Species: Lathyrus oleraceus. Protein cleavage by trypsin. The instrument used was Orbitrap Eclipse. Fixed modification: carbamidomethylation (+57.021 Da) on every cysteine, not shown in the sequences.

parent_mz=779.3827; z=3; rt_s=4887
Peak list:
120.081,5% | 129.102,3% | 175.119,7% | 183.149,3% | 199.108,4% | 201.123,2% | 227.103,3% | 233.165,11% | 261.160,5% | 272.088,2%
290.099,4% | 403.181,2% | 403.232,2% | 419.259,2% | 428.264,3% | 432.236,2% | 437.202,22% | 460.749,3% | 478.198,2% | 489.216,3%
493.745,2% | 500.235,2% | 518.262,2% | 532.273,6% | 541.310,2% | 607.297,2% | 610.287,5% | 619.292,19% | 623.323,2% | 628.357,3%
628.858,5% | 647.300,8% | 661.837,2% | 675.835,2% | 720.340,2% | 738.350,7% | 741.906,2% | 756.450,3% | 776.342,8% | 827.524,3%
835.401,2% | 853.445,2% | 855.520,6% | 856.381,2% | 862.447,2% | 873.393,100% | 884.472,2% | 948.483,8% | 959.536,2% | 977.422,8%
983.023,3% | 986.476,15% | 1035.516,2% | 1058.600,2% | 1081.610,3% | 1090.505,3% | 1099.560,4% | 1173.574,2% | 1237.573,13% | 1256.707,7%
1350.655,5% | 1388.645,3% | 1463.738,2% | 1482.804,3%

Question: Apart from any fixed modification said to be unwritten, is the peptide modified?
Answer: Yes: oxidation on M4.

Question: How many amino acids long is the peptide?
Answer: Residues: 20.

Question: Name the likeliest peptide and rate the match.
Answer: FLSM(+15.99)KDPISSDIIPEDELDR - 0.99

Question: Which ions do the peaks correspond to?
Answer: Imm-F (120.081); y1 (175.119); internal PE-CO (199.108); internal LS (201.123); internal PE (227.103); a2 (233.165); b2 (261.160); internal SSD-H2O (272.088); internal SSD (290.099); internal ISSD (403.181); y3 (403.232); y7^2 (437.202); internal SM(+15.99)KD (478.198); y8^2 (493.745); internal PISSD (500.235); b9^2 (518.262); y4 (532.273); b11-H2O^2 (610.287); b11^2 (619.292); b5 (623.323); y5 (647.300); b12^2 (675.835); b6-H2O (720.340); b6 (738.350); y6 (776.342); b7 (835.401); y7 (873.393); b8 (948.483); y8 (986.476); b9 (1035.516); y9 (1099.560); b11-CH4SO (1173.574); b11 (1237.573); b12 (1350.655); y12 (1388.645); b13 (1463.738)
Probably mixed in: RFQPVKVPEPTVDETIQILK [z=3] - b3 (432.236); b5 (628.357); b6 (756.450); b7 (855.520); y8 (959.536); b9 (1081.610); y11 (1256.707); y13 (1482.804)